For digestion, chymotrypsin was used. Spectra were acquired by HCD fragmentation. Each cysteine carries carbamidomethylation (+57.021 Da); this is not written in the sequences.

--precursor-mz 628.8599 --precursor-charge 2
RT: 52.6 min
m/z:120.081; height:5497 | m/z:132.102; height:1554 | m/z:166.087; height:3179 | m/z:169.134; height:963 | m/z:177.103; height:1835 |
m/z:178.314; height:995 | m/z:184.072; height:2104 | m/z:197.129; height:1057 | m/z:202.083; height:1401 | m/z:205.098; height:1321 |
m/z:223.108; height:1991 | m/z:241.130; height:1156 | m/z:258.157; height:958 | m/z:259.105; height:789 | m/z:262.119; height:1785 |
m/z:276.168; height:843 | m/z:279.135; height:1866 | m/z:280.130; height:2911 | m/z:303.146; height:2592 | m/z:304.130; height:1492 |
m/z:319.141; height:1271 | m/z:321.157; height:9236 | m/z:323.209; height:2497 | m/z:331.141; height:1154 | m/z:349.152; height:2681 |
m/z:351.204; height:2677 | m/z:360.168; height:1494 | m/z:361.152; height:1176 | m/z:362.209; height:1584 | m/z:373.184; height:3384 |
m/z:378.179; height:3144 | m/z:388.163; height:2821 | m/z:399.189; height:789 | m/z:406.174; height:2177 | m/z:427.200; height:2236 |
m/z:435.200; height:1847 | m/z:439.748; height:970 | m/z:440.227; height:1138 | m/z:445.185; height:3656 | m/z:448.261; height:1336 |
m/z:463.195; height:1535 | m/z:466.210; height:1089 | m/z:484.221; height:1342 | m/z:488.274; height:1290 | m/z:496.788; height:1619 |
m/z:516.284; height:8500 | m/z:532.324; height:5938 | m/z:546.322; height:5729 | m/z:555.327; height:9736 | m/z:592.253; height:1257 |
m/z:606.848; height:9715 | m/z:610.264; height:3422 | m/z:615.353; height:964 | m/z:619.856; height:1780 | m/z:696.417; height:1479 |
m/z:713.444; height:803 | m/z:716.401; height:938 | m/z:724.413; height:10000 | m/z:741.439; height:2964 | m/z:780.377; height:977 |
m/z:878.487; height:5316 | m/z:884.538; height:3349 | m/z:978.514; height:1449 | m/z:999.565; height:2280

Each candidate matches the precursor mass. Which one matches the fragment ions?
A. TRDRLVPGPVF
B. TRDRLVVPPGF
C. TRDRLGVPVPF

Option: A; peptide: TRDRLVPGPVF.

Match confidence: 99%
Fragment annotation: {"b6-NH3+": 724.413, "y5+": 516.284, "b10++": 546.322, "immonium F": 120.081, "b8-NH3+": 878.487, "b3+": 373.184, "y8+": 884.538, "y1+": 166.087, "b6+": 741.439, "VPGP internal": 351.204, "y9+": 999.565, "parent-H2O++": 619.856, "b9++": 496.788, "y3+": 362.209, "b8++": 448.261, "b9-NH3++": 488.274, "b2-NH3+": 241.130, "b8-NH3++": 439.748, "y6+": 615.353, "b2+": 258.157, "a6+": 713.444}